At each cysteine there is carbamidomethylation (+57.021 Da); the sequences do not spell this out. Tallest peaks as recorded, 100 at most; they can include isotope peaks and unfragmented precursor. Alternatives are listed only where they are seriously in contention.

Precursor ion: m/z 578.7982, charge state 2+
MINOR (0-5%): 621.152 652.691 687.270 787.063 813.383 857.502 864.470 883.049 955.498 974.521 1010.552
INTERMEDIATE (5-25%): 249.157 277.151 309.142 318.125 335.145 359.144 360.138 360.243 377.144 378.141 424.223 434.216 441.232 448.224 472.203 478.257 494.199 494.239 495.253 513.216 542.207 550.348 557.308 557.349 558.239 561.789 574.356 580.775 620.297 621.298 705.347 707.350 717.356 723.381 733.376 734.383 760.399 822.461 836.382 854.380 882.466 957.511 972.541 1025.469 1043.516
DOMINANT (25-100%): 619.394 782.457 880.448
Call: LYFIWVCR [99%]
Modified residues: only the fixed ones; Chemical formula: C57H81N13O11S; Monoisotopic mass: 1155.5899 Da; Share of listed intensity explained: 28%; Bond coverage: 6 of 7; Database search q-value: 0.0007; Protein's organism: Mus musculus; Residues the ladder does not order: C7-R8
Identified fragments:
y6	880.448
b3	424.223
y7	1043.516
y3	434.216
y5	733.376
b2	277.151
a2	249.157
y4	620.297
y2-NH3	318.125
b5	723.381
y2	335.145
b6	822.461

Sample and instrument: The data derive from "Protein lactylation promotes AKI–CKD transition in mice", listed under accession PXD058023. Taxonomy: Mus musculus. Sample details: material: kidney. Cleavage enzyme: trypsin. The measurements were made on timsTOF Pro. Fragment m/z values are singly charged equivalents where a charge could be assigned, and as recorded otherwise.